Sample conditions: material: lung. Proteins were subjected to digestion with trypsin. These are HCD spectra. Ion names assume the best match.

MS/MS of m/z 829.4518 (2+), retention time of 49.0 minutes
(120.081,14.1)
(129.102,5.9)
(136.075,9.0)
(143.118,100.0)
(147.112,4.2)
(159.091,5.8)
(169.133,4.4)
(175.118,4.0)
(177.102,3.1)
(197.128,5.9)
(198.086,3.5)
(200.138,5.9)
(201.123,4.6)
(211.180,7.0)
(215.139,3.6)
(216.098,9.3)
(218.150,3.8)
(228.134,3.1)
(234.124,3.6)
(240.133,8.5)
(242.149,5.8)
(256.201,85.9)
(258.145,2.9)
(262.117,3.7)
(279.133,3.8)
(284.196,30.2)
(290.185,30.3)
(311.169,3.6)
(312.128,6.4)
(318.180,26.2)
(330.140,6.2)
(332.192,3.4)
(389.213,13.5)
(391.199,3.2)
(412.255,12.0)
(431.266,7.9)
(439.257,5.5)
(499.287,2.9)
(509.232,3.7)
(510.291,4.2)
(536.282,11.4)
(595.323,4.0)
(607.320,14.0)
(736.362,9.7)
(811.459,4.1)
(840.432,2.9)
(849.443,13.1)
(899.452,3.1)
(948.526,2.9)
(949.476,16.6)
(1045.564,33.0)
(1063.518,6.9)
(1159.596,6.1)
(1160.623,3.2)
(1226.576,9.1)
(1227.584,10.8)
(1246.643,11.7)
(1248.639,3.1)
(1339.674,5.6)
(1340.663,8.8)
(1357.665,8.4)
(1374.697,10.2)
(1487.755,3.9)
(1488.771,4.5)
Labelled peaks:
| m/z | ion |
|---|---|
| 120.081 | imm. F |
| 129.102 | y1-18 |
| 143.118 | a1 |
| 147.112 | y1 |
| 169.133 | int. PV-28 |
| 197.128 | int. PV |
| 198.086 | int. QS-18 |
| 200.138 | y2-18 |
| 201.123 | y2-17 |
| 216.098 | int. QS |
| 218.150 | y2 |
| 242.149 | int. LQ |
| 256.201 | a2 |
| 284.196 | b2 |
| 311.169 | int. NPV |
| 312.128 | int. QSN-18 |
| 330.140 | int. QSN |
| 332.192 | y3 |
| 389.213 | y4 |
| 412.255 | b3 |
| 439.257 | int. PVLE |
| 499.287 | b4 |
| 510.291 | int. PVLEA |
| 536.282 | y5 |
| 595.323 | b5-18 |
| 607.320 | y6 |
| 736.362 | y7 |
| 849.443 | y8 |
| 1045.564 | y10 |
| 1246.643 | y12 |
| 1357.665 | y13-17 |
| 1374.697 | y13 |
Interpretation: [+57.0215]-LLQSNPVLEAFGNAK
Probability correct: 0.70
Alternative assignments: something unlisted (confidence 0.30)
Measured neutral mass: 1656.889 Da